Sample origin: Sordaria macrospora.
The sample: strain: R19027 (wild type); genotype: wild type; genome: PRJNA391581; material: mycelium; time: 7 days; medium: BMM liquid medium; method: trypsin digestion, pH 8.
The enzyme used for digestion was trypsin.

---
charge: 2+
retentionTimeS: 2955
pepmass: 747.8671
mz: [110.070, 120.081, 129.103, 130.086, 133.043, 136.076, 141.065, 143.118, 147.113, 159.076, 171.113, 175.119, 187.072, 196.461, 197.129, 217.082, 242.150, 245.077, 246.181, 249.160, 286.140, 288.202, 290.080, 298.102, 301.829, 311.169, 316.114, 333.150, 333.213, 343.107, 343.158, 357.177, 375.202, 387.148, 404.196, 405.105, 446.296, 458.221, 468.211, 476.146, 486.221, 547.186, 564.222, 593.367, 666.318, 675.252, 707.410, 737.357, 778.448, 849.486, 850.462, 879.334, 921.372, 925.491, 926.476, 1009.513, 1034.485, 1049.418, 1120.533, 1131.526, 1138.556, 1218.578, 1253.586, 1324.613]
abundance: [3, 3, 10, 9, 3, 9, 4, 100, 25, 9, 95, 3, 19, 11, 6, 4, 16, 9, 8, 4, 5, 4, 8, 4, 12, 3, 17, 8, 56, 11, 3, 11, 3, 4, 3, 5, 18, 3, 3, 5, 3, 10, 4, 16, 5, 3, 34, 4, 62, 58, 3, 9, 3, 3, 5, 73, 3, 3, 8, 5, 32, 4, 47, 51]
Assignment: AVAN(+0.98)EC(+57.02)AANFISVK [0.99]
Mods: deamidation on N4 and carbamidomethylation on C6
Monoisotopic mass: 1493.7184 Da
Backbone bonds with an ion: 12 of 13
Assignments: 143.12 a2 | 171.11 b2 | 1009.51 y9 | 778.45 y7 | 849.49 y8 | 333.21 y3 | 1324.61 y12 | 1253.59 y11 | 707.41 y6 | 1138.56 y10 | 147.11 y1 | 187.07 int. AN(+0.98) | 446.30 y4 | 316.11 int. AN(+0.98)E | 593.37 y5 | 242.15 b3 | 357.18 b4 | 129.10 y1-H2O | 130.09 y1-NH3 | 245.08 int. N(+0.98)E | 159.08 int. AN(+0.98)-CO | 1120.53 y10-H2O | 246.18 y2 | 290.08 int. EC(+57.02) | 476.15 int. AN(+0.98)EC(+57.02) | 405.11 int. N(+0.98)EC(+57.02) | 286.14 int. VAN(+0.98) | 298.10 int. AN(+0.98)E-H2O | 217.08 int. N(+0.98)E-CO | 375.20 int. NFI | 458.22 a5 | 133.04 Imm-C(cam) | 486.22 b5 | 468.21 b5-H2O | 120.08 Imm-F